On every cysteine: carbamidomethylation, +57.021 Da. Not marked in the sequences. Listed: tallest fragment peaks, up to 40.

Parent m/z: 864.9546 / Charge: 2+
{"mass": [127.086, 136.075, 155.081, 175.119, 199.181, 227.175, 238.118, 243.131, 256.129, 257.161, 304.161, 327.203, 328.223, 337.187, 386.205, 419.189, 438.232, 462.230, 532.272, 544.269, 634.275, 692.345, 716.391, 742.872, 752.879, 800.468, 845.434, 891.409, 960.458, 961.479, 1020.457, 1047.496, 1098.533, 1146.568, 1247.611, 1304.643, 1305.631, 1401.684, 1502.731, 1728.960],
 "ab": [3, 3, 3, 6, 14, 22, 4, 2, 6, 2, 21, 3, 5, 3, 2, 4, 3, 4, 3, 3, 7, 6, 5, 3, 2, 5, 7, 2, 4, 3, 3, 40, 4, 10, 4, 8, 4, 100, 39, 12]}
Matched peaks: 175.12 is y1 +R, 304.16 is y2 +E, 419.19 is y3 +D, 532.27 is y4 +L, 716.39 is y6 +AL, 845.43 is y7 +E, 960.46 is y8 +D, 1047.50 is y9 +S, 1146.57 is y10 +V, 1247.61 is y11 +T, 1304.64 is y12 +G, 1401.68 is y13 +P, 1502.73 is y14 +T, 227.18 is b2 +II, 328.22 is b3 +T, 692.35 is y13-H2O++, 199.18 is a2, 127.09 is int(PG-CO), 155.08 is int(PG), 238.12 is int(TPG-H2O), 256.13 is int(TPG)
Possible sequences:
#1 IITPGTVSDEALLDER (0.99)
Molecular formula: C74H125N19O28
Calculated mass: 1727.8941 Da
Error: +0.3 ppm
Bonds covered: 13 of 15
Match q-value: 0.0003
Protein: DNA mismatch repair protein MutS (mutS, Q9HY08)
Observed mass: 1727.895 Da
Residues the ladder does not order: A11-L12

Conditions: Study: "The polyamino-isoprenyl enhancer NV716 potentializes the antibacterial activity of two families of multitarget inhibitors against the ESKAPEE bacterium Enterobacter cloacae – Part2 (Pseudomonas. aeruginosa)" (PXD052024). The sample derives from Pseudomonas aeruginosa BWHPSA046. Experimental condition: strain: PAO1; material: total cell lysate; extract: streptavidin enrichment of desthiobiotin-clicked proteins. The protease used was trypsin. Instrument = Q Exactive Plus. The software merged each recognised isotope cluster into one peak at charge 1.